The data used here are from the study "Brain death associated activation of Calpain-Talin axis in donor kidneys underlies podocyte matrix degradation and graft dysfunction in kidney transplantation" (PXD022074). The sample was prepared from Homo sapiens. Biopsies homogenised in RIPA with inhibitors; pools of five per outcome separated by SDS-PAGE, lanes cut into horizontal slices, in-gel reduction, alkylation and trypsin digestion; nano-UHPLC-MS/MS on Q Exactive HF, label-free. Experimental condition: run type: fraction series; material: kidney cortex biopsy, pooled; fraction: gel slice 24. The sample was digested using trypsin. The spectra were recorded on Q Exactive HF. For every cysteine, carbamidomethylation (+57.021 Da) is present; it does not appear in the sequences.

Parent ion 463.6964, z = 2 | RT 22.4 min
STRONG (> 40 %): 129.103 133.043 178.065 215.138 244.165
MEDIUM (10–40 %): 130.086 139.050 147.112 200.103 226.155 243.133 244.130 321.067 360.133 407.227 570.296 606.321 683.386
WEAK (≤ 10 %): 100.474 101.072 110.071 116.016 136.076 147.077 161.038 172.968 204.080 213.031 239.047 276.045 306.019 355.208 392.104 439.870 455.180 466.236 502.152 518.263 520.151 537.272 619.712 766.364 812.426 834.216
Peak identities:
y1+ +K: 147.11
y2+ +P: 244.17
y3+ +Y: 407.23
y5+ +AQ: 606.32
b2+ +CC: 321.07
b3+ +A: 392.10
y1-H2O+: 129.10
y1-NH3+: 130.09
y2-H2O+: 226.16
y4-NH3+: 518.26
b4-H2O+: 502.15
a1+: 133.04
p-NH3++: 455.18
int. CAQ: 360.13
imm(Q): 101.07
imm(Y): 136.08
Hits:
1) CCAQYPK | confident
Modified residues: only the fixed ones
Monoisotopic mass: 925.3786 Da
Precursor error: -0.4 ppm
Explained intensity: 51%
Bonds covered: 5 of 6
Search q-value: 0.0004
Protein's organism: Homo sapiens
Stretches of unproven order: none